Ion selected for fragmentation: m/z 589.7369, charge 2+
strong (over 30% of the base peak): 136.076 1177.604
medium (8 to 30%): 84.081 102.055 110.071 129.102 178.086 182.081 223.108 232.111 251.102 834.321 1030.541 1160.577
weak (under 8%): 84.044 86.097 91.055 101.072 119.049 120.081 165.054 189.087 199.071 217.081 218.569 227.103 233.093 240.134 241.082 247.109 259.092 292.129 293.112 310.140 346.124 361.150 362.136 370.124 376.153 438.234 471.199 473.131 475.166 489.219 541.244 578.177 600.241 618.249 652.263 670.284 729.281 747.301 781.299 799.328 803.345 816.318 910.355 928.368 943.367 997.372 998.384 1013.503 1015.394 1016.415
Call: YSEEECKQY [secure]
PTMs: none
Molecular formula: C50H71N11O20S
Matched intensity: 57%
Bond coverage: 8 of 8
Organism: Homo sapiens
Residues whose order the peaks leave open: none
Fragment ions: 182.081 (y1 +Y) | 310.140 (y2 +Q) | 438.234 (y3 +K) | 541.244 (y4 +C) | 670.284 (y5 +E) | 799.328 (y6 +E) | 928.368 (y7 +E) | 1015.394 (y8 +S) | 251.102 (b2 +YS) | 292.129 (y2-18) | 293.112 (y2-17) | 910.355 (y7-18) | 998.384 (y8-17) | 233.093 (b2-18) | 362.136 (b3-18) | 223.108 (a2) | 189.087 (internal SE-28) | 199.071 (internal SE-18) | 217.081 (internal SE) | 232.111 (internal CK) | 241.082 (internal EE-18) | 259.092 (internal EE) | 346.124 (internal SEE) | 361.150 (internal ECK) | 475.166 (internal SEEE) | 84.044 (Imm-E-18) | 84.081 (Imm-K-17) | 101.072 (Imm-Q) | 102.055 (Imm-E) | 136.076 (Imm-Y)

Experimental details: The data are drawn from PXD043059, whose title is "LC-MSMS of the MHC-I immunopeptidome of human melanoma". Source species: Homo sapiens. The analysis was done without digesting the sample with a protease. The mass spectrometer was orbitrap.